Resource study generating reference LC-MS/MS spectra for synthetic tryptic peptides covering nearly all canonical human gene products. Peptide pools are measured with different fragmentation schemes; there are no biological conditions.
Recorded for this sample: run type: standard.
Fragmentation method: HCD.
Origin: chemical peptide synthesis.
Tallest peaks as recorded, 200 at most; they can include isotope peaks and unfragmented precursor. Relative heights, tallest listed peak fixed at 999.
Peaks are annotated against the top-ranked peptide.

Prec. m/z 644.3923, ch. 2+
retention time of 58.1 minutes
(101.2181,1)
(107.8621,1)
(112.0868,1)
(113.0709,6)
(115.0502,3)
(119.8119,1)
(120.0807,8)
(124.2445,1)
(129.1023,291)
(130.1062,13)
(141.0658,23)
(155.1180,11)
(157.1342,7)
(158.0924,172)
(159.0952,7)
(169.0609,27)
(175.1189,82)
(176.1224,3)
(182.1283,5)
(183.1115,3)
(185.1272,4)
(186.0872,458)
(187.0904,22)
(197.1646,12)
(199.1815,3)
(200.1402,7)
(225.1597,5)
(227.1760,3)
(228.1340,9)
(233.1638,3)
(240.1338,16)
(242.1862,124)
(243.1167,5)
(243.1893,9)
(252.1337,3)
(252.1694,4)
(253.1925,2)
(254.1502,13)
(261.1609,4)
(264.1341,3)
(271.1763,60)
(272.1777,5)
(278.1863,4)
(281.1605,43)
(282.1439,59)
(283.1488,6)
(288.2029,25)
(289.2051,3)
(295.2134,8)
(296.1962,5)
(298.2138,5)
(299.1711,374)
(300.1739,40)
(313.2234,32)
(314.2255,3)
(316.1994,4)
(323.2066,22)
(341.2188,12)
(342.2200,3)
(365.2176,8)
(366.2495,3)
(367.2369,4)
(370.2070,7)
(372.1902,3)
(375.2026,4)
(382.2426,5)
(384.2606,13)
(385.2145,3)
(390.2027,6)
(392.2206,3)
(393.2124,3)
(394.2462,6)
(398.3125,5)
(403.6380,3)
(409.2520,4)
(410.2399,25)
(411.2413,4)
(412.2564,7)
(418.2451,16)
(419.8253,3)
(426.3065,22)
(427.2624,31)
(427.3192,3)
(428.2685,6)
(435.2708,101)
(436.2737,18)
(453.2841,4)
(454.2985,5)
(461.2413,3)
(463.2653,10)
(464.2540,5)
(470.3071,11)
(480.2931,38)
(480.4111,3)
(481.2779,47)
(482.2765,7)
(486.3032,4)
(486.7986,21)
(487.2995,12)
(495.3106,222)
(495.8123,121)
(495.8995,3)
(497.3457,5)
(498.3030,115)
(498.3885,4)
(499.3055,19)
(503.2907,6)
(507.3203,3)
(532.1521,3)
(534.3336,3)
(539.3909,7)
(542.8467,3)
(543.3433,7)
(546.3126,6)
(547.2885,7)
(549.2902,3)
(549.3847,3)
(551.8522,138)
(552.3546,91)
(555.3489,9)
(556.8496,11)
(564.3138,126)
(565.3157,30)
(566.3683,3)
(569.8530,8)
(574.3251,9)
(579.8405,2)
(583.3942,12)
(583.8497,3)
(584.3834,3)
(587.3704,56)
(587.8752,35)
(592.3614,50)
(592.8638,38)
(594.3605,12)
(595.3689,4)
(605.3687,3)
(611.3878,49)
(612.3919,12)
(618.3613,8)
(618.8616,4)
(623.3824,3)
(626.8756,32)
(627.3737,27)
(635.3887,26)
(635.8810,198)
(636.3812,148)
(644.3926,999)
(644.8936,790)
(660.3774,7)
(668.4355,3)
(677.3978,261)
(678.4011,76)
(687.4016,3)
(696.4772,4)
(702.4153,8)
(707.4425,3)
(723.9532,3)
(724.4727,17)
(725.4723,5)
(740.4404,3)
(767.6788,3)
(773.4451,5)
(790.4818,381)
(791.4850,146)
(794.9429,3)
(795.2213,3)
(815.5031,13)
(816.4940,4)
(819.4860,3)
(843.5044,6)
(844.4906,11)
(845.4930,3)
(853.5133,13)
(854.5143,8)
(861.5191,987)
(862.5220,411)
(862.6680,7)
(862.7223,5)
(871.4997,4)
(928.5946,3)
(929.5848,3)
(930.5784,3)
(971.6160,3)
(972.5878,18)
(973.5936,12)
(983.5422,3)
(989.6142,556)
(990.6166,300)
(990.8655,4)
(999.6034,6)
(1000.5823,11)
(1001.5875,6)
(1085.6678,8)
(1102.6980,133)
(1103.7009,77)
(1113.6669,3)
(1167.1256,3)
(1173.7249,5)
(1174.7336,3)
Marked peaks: y1+ +R (175.1189), y2+ +L (288.2029), y3+ +F (435.2708), y4+ +E (564.3138), y5+ +L (677.3978), y6+ +L (790.4818), y7+ +A (861.5191), y8+ +K (989.6142), y8++ (495.3106), y9+ +L (1102.6980), y9++ (551.8522), y10+ +A (1173.7249), y10++ (587.3704), b2+ +NA (186.0872), b3+ +L (299.1711), b4+ +K (427.2624), b5+ +A (498.3030), b6+ +L (611.3878), b7+ +L (724.4727), b8+ +E (853.5133), b9+ +F (1000.5823), b10+ +L (1113.6669), y3-NH3+ (418.2451), y4-NH3+ (547.2885), y5-NH3+ (660.3774), y7-H2O+ (843.5044), y7-NH3+ (844.4906), y8-NH3+ (972.5878), y8-H2O++ (486.3032), y8-NH3++ (486.7986), y9-NH3+ (1085.6678), y9-H2O++ (542.8467), y9-NH3++ (543.3433), b2-NH3+ (169.0609), b3-H2O+ (281.1605), b3-NH3+ (282.1439), b4-H2O+ (409.2520), b4-NH3+ (410.2399), b5-H2O+ (480.2931), b5-NH3+ (481.2779), b6-NH3+ (594.3605), b7-NH3+ (707.4425), a2+ (158.0924), a3+ (271.1763), a5+ (470.3071), a6+ (583.3942), a7+ (696.4772), precursor-H2O++ (635.3887), precursor-NH3++ (635.8810), precursor++ (644.3926), int. AL-CO (157.1342), int. AL (185.1272), int. LL-CO (199.1815), int. KA (200.1402), int. LL (227.1760), int. FL-CO (233.1638), int. LK (242.1862), int. FL (261.1609), int. ALL (298.2138), int. ALK (313.2234), int. LEF-H2O (372.1902), int. ALKA (384.2606), int. LEF (390.2027), int. LKAL (426.3065), imm R-NH3 (112.0868), imm F (120.0807), a2+ isotope (159.0952), y1+ isotope (176.1224), b2+ isotope (187.0904), int. LK isotope (243.1893), a3+ isotope (272.1777), b3-NH3+ isotope (283.1488), y2+ isotope (289.2051), b3+ isotope (300.1739), int. ALK isotope (314.2255), b4-NH3+ isotope (411.2413), b4+ isotope (428.2685), y3+ isotope (436.2737), b5-NH3+ isotope (482.2765), y8-NH3++ isotope (487.2995), y8++ isotope (495.8123), b5+ isotope (499.3055), y9++ isotope (552.3546), y4+ isotope (565.3157), y10++ isotope (587.8752), b6-NH3+ isotope (595.3689), b6+ isotope (612.3919), precursor-NH3++ isotope (636.3812), precursor++ isotope (644.8936), y5+ isotope (678.4011), b7+ isotope (725.4723), y6+ isotope (791.4850), y7-NH3+ isotope (845.4930), b8+ isotope (854.5143), y7+ isotope (862.5220), y8-NH3+ isotope (973.5936), y8+ isotope (990.6166), b9+ isotope (1001.5875), y9+ isotope (1103.7009), y10+ isotope (1174.7336)
Assignment: NALKALLEFLR - 99%
Formula: C60H102N16O15
Theoretical neutral mass: 1286.7711 Da
Error: -0.8 ppm
Matched intensity: 90%
Cleavages seen: 10 of 10
Neutral mass: 1286.770 Da
Order not fixed by the main ion series: none